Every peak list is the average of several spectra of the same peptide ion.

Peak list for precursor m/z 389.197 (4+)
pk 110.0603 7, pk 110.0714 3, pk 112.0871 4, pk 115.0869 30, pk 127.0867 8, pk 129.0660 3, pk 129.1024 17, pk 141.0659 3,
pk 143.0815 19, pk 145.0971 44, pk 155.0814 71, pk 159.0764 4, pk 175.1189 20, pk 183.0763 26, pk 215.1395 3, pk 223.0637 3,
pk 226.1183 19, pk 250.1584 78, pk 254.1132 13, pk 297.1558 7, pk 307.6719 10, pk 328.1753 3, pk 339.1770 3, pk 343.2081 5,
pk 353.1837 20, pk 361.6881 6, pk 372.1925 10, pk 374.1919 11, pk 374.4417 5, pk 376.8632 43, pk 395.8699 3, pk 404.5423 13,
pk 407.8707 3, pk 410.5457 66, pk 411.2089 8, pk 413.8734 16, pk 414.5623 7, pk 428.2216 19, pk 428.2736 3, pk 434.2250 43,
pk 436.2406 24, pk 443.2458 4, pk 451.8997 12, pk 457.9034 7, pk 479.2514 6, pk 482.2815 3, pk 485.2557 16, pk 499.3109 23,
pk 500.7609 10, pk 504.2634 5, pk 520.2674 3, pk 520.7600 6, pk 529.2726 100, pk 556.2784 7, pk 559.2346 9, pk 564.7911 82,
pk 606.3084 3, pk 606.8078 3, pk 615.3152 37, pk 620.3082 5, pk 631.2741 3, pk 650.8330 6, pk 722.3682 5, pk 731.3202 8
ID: E(-18.01)AAATAGEKEDAPRR
Reliability: secure, 99%
Also possible: n/a
Modified residues: cyclisation to pyroglutamate on E1; Theoretical neutral mass: 1552.7594 Da; Share of listed intensity explained: 74%; Cleavages seen: 12 of 14; From protein: RNA chaperone ProQ (proQ, P45577); Residues: 123-137; Species: Escherichia coli
Interpreted peaks:
112.0871 R-NH3 immonium
115.0869 AA-CO internal
129.0660 AG internal
143.0815 AA internal
155.0814 a_2
175.1189 y_1
183.0763 b_2
226.1183 a_3
250.1584 y_4²⁺
254.1132 b_3
307.6719 y_5²⁺
353.1837 y_9³⁺
372.1925 y_6²⁺
376.8632 y_10³⁺
410.5457 y_11³⁺
428.2736 y_3
434.2250 y_12³⁺
436.2406 y_7²⁺
457.9034 y_13³⁺
482.2815 y_4-NH3
499.3109 y_4
500.7609 y_8²⁺
520.2674 y_9-H2O²⁺
520.7600 y_9-NH3²⁺
529.2726 y_9²⁺
556.2784 y_10-NH3²⁺
564.7911 y_10²⁺
606.3084 y_11-H2O²⁺
606.8078 y_11-NH3²⁺
615.3152 y_11²⁺
650.8330 y_12²⁺

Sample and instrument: Biological source: Escherichia coli. The technique used to fragment the peptides was HCD.